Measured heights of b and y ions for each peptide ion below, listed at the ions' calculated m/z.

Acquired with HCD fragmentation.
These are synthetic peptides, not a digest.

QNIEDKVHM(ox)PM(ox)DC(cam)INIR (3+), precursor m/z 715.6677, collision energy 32
175.119=312 [y1]  243.109=582 [b2]  288.203=76 [y2]  338.184=136 [y5²⁺]
356.193=165 [b3]  402.246=161 [y3]  469.215=45 [y7²⁺]  485.235=30 [b4]
515.330=80 [y4]  517.742=869 [y8²⁺]  556.264=29 [b9²⁺]  591.259=191 [y9²⁺]
600.262=21 [b5]  659.789=359 [y10²⁺]  675.361=590 [y5]  773.370=255 [y12²⁺]
790.388=424 [y6]  827.426=27 [b7]  830.884=192 [y13²⁺]  895.405=370 [y14²⁺]
937.423=111 [y7]  951.947=229 [y15²⁺]  1008.969=97 [y16²⁺]  1034.476=999 [y8]
1181.511=116 [y9]  1318.570=60 [y10]

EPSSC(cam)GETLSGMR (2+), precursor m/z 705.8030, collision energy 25
175.119=101 [y1]  227.103=25 [b2]  363.181=366 [y3]  450.213=624 [y4]
505.723=140 [y9²⁺]  549.239=129 [y10²⁺]  563.297=252 [y5]  641.282=183 [y12²⁺]
664.345=484 [y6]  793.387=182 [y7]  850.409=999 [y8]  1010.439=401 [y9]
1097.471=104 [y10]  1184.503=134 [y11]

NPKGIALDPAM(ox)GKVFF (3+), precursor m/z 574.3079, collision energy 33
166.086=543 [y1]  212.103=66 [b2]  291.174=28 [b6²⁺]  299.173=6 [y5²⁺]
313.155=293 [y2]  340.198=156 [b3]  347.716=17 [b7²⁺]  372.691=21 [y6²⁺]
397.219=185 [b4]  405.229=176 [b8²⁺]  408.210=22 [y7²⁺]  412.223=23 [y3]
453.756=97 [b9²⁺]  456.736=999 [y8²⁺]  489.274=28 [b10²⁺]  510.303=226 [b5]
514.250=35 [y9²⁺]  540.318=39 [y4]  562.792=12 [b11²⁺]  581.341=473 [b6]
597.340=208 [y5]  655.350=23 [b13²⁺]  694.425=202 [b7]  704.884=46 [b14²⁺]
744.375=240 [y6]  778.419=12 [b15²⁺]  809.452=598 [b8]  815.412=134 [y7]
912.465=143 [y8]  977.541=26 [b10]  1027.492=13 [y9]  1124.577=13 [b11]
1181.598=6 [b12]

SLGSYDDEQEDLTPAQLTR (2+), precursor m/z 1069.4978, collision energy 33
175.119=76 [y1]  201.123=100 [b2]  258.145=72 [b3]  276.167=79 [y2]
345.177=46 [b4]  389.251=121 [y3]  508.240=12 [b5]  517.309=82 [y4]
588.346=39 [y5]  623.267=19 [b6]  685.399=999 [y6]  738.294=15 [b7]
786.447=301 [y7]  867.337=18 [b8]  899.531=209 [y8]  995.395=12 [b9]
1014.558=215 [y9]  1124.438=10 [b10]  1143.600=201 [y10]  1239.465=18 [b11]
1271.659=151 [y11]  1400.702=73 [y12]  1515.729=77 [y13]  1630.755=88 [y14]
1793.819=16 [y15]

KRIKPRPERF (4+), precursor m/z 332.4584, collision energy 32
166.086=14 [y1]  274.645=33 [y4²⁺]  322.187=35 [y2]  352.696=35 [y5²⁺]
398.287=249 [b3]  400.244=201 [y9³⁺]  401.222=999 [y6²⁺]  451.230=34 [y3]
465.269=70 [y7²⁺]  521.811=84 [y8²⁺]  548.283=253 [y4]

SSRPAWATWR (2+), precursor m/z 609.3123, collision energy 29
175.071=74 [b2]  175.119=330 [y1]  331.172=550 [b3]  444.230=183 [y7²⁺]
462.246=31 [y3]  499.262=32 [b5]  522.280=73 [y8²⁺]  533.283=87 [y4]
685.342=66 [b6]  756.379=132 [b7]  790.399=41 [y6]  857.426=209 [b8]
887.452=999 [y7]  1043.506=176 [b9]

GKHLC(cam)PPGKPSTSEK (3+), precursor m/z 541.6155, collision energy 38
147.113=291 [y1]  186.124=383 [b2]  276.155=87 [y2]  324.664=204 [y6²⁺]
347.179=123 [b6²⁺]  464.235=126 [y4]  514.275=376 [y10²⁺]  551.267=131 [y5]
596.297=159 [b5]  648.320=999 [y6]  719.361=148 [y13²⁺]  847.424=115 [b8]
930.489=209 [y9]  1027.542=282 [y10]

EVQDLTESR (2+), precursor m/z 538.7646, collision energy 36
175.119=268 [y1]  229.118=131 [b2]  246.624=12 [y4²⁺]  262.151=424 [y2]
357.177=65 [b3]  391.194=356 [y3]  492.241=999 [y4]  605.325=801 [y5]
720.352=989 [y6]  848.411=577 [y7]  947.479=19 [y8]

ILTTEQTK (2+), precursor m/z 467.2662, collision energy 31
147.113=79 [y1]  227.175=351 [b2]  248.160=65 [y2]  328.223=16 [b3]
376.219=74 [y3]  505.262=102 [y4]  606.309=179 [y5]  707.357=999 [y6]
820.441=245 [y7]

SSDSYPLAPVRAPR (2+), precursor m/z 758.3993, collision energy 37
175.071=129 [b2]  175.119=170 [y1]  272.172=89 [y2]  290.098=186 [b3]
343.209=101 [y3]  377.130=241 [b4]  383.738=57 [y7²⁺]  440.280=14 [y8²⁺]
488.806=542 [y9²⁺]  540.194=31 [b5]  570.338=119 [y10²⁺]  613.854=999 [y11²⁺]
637.246=13 [b6]  671.367=51 [y12²⁺]  695.431=191 [y6]  714.883=32 [y13²⁺]
766.468=84 [y7]  879.552=65 [y8]  976.605=429 [y9]  1139.668=15 [y10]
1173.590=30 [b11]  1244.627=28 [b12]  1341.680=16 [b13]